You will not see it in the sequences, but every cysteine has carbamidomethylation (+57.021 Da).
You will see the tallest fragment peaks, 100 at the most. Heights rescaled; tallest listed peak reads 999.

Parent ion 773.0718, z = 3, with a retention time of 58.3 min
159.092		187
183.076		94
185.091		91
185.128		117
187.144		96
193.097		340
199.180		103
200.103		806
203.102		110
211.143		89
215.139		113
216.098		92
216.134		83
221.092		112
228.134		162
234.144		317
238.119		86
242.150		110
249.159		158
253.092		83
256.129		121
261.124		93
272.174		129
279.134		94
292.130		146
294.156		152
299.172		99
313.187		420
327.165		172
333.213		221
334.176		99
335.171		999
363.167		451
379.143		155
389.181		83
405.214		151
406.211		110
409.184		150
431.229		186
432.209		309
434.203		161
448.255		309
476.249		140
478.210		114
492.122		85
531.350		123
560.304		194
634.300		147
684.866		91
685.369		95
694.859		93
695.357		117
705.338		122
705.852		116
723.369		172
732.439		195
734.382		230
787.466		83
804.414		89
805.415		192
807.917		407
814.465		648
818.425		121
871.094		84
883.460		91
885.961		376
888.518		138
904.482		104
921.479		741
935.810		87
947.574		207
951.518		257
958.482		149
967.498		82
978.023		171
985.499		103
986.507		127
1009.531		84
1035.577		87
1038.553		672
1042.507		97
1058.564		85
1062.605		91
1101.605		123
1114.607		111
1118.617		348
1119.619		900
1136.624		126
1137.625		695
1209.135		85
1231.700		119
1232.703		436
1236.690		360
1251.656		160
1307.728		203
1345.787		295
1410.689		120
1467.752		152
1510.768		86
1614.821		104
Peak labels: a4 at 335.17; y11-H2O at 1119.62; b3 at 200.10; y18++ at 921.48; y11 at 1137.63; y10 at 1038.55; y8 at 814.47; b4 at 363.17; y15++ at 807.92; y17++ at 885.96; y12 at 1236.69; int GY-CO at 193.10; y2 at 234.14; a5 at 448.26; y9 at 951.52; y14++ at 734.38; y3 at 333.21; y13 at 1307.73; y19++ at 978.02; int AGV at 228.13; int FCA at 379.14; y14 at 1467.75; int AGYI at 405.21; int AGY at 292.13; b5 at 476.25; y5 at 531.35; int IA at 185.13; int VFCA at 478.21; int GY at 221.09; int IAG at 242.15; y15 at 1614.82; int GYI at 334.18; b8-H2O at 685.37; y2-H2O at 216.13
Peptide call: AAGYIAGVFCAVVSHPADVVVSK
Reliability: confident, 99%
Also possible: -
Modified residues: only the fixed ones | Elemental formula: C105H165N27O30S | Precursor error: -0.0 ppm | Intensity explained: 55% | Cleavages seen: 15 of 22 | From protein: Phosphate carrier protein, mitochondrial (Mpcp2, Q9XZE4) | Position in protein: 265-287 | Taxon: Drosophila melanogaster | Termini: one end was not made by the enzyme | Residues whose order the peaks leave open: A1-G3, G7-V8, P16-D18, S22-K23

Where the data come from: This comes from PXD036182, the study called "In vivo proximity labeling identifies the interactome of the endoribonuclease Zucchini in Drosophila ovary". The sample is from Drosophila melanogaster. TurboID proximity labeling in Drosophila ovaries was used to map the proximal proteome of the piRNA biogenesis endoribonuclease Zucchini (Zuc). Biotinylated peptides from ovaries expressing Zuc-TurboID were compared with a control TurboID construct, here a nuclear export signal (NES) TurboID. Conditions of this sample: material: ovary; extract: streptavidin-enriched biotinylated peptides. Digestion of the proteins employed trypsin. Data were collected with HCD fragmentation on Orbitrap Eclipse.